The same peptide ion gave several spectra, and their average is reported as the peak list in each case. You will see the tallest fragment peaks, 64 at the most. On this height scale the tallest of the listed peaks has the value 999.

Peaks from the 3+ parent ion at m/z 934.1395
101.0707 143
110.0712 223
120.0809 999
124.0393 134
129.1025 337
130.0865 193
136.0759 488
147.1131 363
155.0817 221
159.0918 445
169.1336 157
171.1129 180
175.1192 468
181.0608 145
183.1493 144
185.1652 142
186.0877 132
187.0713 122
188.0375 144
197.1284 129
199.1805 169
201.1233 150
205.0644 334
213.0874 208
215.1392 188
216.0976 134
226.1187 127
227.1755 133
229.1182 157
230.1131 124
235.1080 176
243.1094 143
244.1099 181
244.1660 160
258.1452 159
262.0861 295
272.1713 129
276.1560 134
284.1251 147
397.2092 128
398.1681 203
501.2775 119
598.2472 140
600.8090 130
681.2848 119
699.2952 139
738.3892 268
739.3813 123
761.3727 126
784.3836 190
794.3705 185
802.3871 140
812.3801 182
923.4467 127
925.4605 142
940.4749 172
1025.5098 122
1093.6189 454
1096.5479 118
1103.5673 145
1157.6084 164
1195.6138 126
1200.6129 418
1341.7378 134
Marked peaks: 147.1131 y1+ +K, 276.1560 y2+ +E, 1103.5673 y10+, 1200.6129 y11+ +P, 600.8090 y11++, 227.1755 b2+ +LL, 784.3836 b7+, 940.4749 b9+ +VG, 129.1025 y1-H2O+, 130.0865 y1-NH3+, 258.1452 y2-H2O+, 923.4467 b9-NH3+, 199.1805 a2+, 284.1251 internal-PGE, 398.1681 internal-PGEN, 598.2472 internal-PGENAE, 101.0707 Q immonium, 120.0809 F immonium, 159.0918 W immonium
Putative peptide: LLGEQENVGWIDFVPGENAETLIEK (probable)
Modified residues: none
Formula: C126H194N30O42
Calculated monoisotopic mass: 2799.3967 Da
Matched intensity: 37%
Backbone bonds with an ion: 7 of 24
Protein match: PTS system mannose-specific EIIAB component (manX, P69797)
Residues: 24-48
Species: Escherichia coli

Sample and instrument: Sample from Escherichia coli. Fragmentation was done with HCD.